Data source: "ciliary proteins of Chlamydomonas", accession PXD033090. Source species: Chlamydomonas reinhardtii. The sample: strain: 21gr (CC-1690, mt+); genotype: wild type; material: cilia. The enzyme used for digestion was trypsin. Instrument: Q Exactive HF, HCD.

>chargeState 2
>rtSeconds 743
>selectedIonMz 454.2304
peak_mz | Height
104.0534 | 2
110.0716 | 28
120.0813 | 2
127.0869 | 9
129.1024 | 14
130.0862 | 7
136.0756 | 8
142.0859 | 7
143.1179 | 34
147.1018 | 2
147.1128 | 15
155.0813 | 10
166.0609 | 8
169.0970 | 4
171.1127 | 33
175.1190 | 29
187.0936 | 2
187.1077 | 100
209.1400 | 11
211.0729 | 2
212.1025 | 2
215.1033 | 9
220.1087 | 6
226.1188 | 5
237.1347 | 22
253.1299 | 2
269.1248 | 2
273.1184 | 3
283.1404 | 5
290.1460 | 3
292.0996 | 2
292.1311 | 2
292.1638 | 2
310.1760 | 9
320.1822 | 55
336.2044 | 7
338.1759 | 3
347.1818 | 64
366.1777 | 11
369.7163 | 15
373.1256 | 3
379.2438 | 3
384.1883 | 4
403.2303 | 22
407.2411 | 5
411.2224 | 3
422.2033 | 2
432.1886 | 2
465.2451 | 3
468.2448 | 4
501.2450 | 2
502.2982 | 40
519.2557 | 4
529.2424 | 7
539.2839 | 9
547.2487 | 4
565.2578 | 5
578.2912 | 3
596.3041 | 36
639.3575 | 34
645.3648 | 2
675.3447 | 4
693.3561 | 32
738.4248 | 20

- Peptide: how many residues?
  The peptide is 9 residues long.

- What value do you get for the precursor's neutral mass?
  906.446 Da; that is (m/z − 1.00728) times 2.

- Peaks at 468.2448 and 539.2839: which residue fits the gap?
  With a residue mass of 71.0371, alanine (A) matches the gap of 71.0391.

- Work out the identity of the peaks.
  147.1128 -> y_1, 310.1760 -> y_2, 411.2224 -> y_3, 468.2448 -> y_4, 539.2839 -> y_5, 596.3041 -> y_6, 693.3561 -> y_7, 347.1818 -> y_7^2+, 215.1033 -> b_2, 129.1024 -> y_1-H2O, 130.0862 -> y_1-NH3, 292.1638 -> y_2-H2O, 578.2912 -> y_6-H2O, 290.1460 -> y_6-NH3^2+, 675.3447 -> y_7-H2O, 338.1759 -> y_7-H2O^2+, 422.2033 -> b_5-H2O, 187.1077 -> a_2, 226.1188 -> internal-PGA, 283.1404 -> internal-PGAG, 384.1883 -> internal-PGAGT, 547.2487 -> internal-PGAGTY, 136.0756 -> imm Y

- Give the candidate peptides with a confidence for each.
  {"DVPGAGTYK": "99%"}
Another precursor seems to contribute: AVVHVIDR (2+), giving 171.1127 -> b_2, 175.1190 -> y_1, 403.2303 -> y_3, 407.2411 -> b_4, 502.2982 -> y_4, 639.3575 -> y_5, 738.4248 -> y_6